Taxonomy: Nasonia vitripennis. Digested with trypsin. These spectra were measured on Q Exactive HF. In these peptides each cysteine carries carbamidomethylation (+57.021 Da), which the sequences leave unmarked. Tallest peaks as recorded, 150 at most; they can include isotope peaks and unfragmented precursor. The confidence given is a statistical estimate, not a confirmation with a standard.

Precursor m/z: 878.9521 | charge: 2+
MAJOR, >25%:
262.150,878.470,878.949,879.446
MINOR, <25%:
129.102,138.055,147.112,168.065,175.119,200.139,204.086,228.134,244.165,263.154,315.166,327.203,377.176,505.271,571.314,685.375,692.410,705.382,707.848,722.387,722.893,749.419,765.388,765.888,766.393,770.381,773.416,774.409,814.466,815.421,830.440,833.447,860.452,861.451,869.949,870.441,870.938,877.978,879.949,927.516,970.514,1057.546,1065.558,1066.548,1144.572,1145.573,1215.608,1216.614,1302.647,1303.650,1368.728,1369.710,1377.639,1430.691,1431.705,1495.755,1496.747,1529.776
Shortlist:
1. NIVQSASSHQSIKDSR [very high]
Modifications: none; Precursor mass error: +1.9 ppm; Explained intensity: 70%; Residues whose order the peaks leave open: N1-I2, S11-I12
Ion assignments: y1 175.12, y2 262.15, y3 377.18, y4 505.27, y6 705.38, y7 833.45, y8 970.51, y9 1057.55, y10 1144.57, y11 1215.61, y12 1302.65, y13 1430.69, y14 1529.78, y14(2+) 765.39, b2 228.13, b3 327.20, b14 1495.76, y7-H2O 815.42, b8-NH3 770.38, a2 200.14, p-H2O(2+) 869.95, p-NH3(2+) 870.44, p(2+) 878.95, int. VQS 315.17, y2+i 263.15, y14(2+)+i 765.89, y14(2+)+2i 766.39, p-NH3(2+)+i 870.94, p(2+)+i 879.45, p(2+)+2i 879.95, y10+i 1145.57, y11+i 1216.61, y12+i 1303.65, y13+i 1431.71, b14+i 1496.75